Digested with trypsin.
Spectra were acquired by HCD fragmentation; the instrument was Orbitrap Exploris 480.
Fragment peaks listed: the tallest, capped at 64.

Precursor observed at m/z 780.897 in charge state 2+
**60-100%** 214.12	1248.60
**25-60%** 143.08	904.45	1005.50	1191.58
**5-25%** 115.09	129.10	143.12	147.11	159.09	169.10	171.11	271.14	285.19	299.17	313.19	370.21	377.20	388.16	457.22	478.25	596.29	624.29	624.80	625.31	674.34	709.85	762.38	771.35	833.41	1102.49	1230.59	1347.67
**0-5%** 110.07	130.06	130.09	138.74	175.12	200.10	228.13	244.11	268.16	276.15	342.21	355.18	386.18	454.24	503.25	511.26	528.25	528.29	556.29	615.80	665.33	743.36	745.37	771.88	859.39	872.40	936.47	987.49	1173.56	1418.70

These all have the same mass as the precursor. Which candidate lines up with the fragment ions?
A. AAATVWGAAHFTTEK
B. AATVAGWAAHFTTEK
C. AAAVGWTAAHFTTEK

Final answer: C, AAAVGWTAAHFTTEK.

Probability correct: 99%
Annotation: 110.07 = imm. H; 115.09 = a2+; 129.10 = y1-H2O+; 130.09 = y1-NH3+; 143.08 = b2+; 143.12 = AV-CO internal; 147.11 = y1+; 159.09 = imm. W; 171.11 = AV internal; 214.12 = b3+; 228.13 = AVG internal; 244.11 = GW internal; 276.15 = y2+; 285.19 = a4+; 299.17 = AAVG internal; 313.19 = b4+; 342.21 = a5+; 370.21 = b5+; 377.20 = y3+; 386.18 = HFT internal; 457.22 = AHFT internal; 478.25 = y4+; 503.25 = y9++; 528.29 = a6+; 556.29 = b6+; 596.29 = y10++; 615.80 = y11-H2O++; 624.80 = y11++; 625.31 = y5+; 665.33 = y12-H2O++; 674.34 = y12++; 709.85 = y13++; 745.37 = y14++; 762.38 = y6+; 771.88 = prec-H2O++; 833.41 = y7+; 904.45 = y8+; 936.47 = b10+; 987.49 = y9-H2O+; 1005.50 = y9+; 1173.56 = y10-H2O+; 1191.58 = y10+; 1230.59 = y11-H2O+; 1248.60 = y11+; 1347.67 = y12+; 1418.70 = y13+